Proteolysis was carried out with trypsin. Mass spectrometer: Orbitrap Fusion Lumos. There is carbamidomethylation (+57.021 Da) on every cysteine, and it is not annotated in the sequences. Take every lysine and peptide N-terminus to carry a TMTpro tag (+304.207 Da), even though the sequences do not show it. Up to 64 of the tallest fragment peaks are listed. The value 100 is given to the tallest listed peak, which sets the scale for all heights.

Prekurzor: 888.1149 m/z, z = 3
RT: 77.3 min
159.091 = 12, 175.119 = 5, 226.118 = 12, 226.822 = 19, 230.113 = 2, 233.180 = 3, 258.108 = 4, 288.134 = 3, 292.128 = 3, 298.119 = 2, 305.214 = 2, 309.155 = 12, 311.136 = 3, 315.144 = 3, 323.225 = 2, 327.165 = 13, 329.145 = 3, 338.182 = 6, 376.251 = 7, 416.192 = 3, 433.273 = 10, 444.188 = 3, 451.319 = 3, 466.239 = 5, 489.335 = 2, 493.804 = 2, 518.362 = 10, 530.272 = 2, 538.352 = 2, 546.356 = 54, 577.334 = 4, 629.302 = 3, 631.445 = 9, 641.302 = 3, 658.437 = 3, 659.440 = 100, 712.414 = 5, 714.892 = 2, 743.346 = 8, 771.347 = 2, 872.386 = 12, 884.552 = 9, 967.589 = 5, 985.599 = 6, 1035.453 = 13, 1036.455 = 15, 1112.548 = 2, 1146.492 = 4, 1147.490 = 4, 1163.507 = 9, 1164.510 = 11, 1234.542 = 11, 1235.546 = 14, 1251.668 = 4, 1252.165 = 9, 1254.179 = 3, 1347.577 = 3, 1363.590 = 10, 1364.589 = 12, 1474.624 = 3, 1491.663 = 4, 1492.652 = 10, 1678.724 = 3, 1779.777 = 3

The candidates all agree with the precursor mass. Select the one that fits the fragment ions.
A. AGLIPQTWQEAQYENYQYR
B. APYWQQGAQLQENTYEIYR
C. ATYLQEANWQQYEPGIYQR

Choice A (AGLIPQTWQEAQYENYQYR). Matched b and y fragment ions: 16 for A, 3 for B and 4 for C.

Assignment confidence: high
What each peak is: {"y1": 175.119, "y2": 338.182, "y3": 466.239, "y4": 629.302, "y5": 743.346, "y6": 872.386, "y7": 1035.453, "y8": 1163.507, "y9": 1234.542, "y10": 1363.590, "b1": 376.251, "b2": 433.273, "b3": 546.356, "b4": 659.440, "b6": 884.552, "b7": 985.599, "y8-NH3": 1146.492, "y11-NH3": 1474.624, "b7-H2O": 967.589, "a3": 518.362, "a4": 631.445, "internal-PQ": 226.118, "internal-QT": 230.113, "internal-QE": 258.108, "internal-TW": 288.134, "internal-QY": 292.128, "internal-PQT-H2O": 309.155, "internal-QEA-H2O": 311.136, "internal-WQ": 315.144, "internal-PQT": 327.165, "internal-QEA": 329.145, "internal-QTW": 416.192, "internal-WQE": 444.188, "internal-PQTWQ": 641.302, "imm W": 159.091, "tag ion": 305.214, "y7 13C": 1036.455, "y8-NH3 13C": 1147.490, "y8 13C": 1164.510, "y9 13C": 1235.546, "y10 13C": 1364.589}